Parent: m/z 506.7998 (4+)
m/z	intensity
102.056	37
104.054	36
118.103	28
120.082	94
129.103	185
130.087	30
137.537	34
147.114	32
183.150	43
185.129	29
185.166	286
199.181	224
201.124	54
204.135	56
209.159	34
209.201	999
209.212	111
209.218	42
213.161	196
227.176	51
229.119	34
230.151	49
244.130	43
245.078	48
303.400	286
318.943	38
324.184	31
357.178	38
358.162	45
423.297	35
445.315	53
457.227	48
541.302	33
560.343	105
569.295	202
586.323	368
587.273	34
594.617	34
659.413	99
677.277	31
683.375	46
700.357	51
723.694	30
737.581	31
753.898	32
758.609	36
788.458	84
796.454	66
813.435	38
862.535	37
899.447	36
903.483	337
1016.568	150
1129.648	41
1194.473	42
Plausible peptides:
* TKIENPLVLIDEVDKIGK	high
Calculated monoisotopic mass: 2023.1565 Da
Precursor error: +6.7 ppm
Intensity explained: 39%
Bond coverage: 13 of 17
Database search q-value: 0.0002
Protein's organism: Drosophila melanogaster
Neutral mass: 2023.170 Da
Peak labels:
586.323 b(5)
903.483 y(8)
569.295 b(5)-NH3
129.103 y(1)-H2O
1016.568 y(9)
560.343 y(5)
659.413 y(6)
788.458 y(7)
796.454 b(7)
204.135 y(2)
445.315 y(4)
230.151 b(2)
683.375 b(6)
358.162 int(IDE)
1129.648 y(10)
357.178 int(IEN)
102.056 immonium E
423.297 int(PLVL)
147.114 y(1)
130.087 y(1)-NH3

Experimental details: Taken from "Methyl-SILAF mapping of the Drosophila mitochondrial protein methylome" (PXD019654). In terms of species, the sample is from Drosophila melanogaster. Peptides were generated by digestion with trypsin. For these spectra the fragmentation method was HCD.